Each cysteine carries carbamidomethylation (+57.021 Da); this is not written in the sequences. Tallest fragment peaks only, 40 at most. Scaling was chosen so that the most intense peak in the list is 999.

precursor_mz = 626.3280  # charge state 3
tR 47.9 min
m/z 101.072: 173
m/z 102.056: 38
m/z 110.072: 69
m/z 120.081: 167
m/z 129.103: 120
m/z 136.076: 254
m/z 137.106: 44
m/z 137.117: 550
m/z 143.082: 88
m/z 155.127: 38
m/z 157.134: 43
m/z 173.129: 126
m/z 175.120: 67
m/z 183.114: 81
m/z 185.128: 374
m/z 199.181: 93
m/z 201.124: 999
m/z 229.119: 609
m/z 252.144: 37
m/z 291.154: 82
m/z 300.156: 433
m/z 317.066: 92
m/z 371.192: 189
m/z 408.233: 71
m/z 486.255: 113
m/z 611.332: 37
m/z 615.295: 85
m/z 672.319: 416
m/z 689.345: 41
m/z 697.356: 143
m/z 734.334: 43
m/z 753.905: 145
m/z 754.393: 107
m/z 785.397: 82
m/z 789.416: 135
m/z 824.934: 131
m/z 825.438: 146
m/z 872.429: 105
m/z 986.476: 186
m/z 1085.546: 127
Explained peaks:
* 185.13 = y1
* 486.26 = y4
* 615.30 = y5
* 672.32 = y6
* 785.40 = y7
* 872.43 = y8
* 986.48 = y9
* 1085.55 = y10
* 611.33 = y11++
* 697.36 = y13++
* 753.91 = y14++
* 789.42 = y15++
* 824.93 = y16++
* 229.12 = b2
* 300.16 = b3
* 371.19 = b4
* 201.12 = a2
* 143.08 = int. AA
* 252.14 = int. DK[Label:13C(6)15N(2)]
* 408.23 = int. GDK[Label:13C(6)15N(2)]V
* 102.06 = imm. E
* 825.44 = y16++ iso1
Proposed peptide: DLAALGDK[Label:13C(6)15N(2)]VNSLGETAER[Label:13C(6)15N(4)] - strong
Modifications: a heavy SILAC label on K8 and a heavy SILAC label on R18; Molecular formula: C65[13C]12H131N17[15N]6O30; Calculated mass: 1875.9657 Da; Intensity explained: 68%; Bonds covered: 13 of 17; Protein: Spectrin alpha chain, non-erythrocytic 1 (SPTAN1, Q13813); Position in protein: 1281-1298; Order not fixed by the main ion series: D1-L2, G6-D7, T15-E17

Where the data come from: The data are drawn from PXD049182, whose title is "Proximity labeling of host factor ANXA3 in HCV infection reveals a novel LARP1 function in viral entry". Sample details: organism: Homo sapiens; hepatitis C virus; strain: Huh7.5; material: cell lysate streptavidin pull-down; extract: biotinylated proteins, streptavidin enrichment, in-gel trypsin digest. Digestion: trypsin. Fragmentation: HCD; instrument: Q Exactive.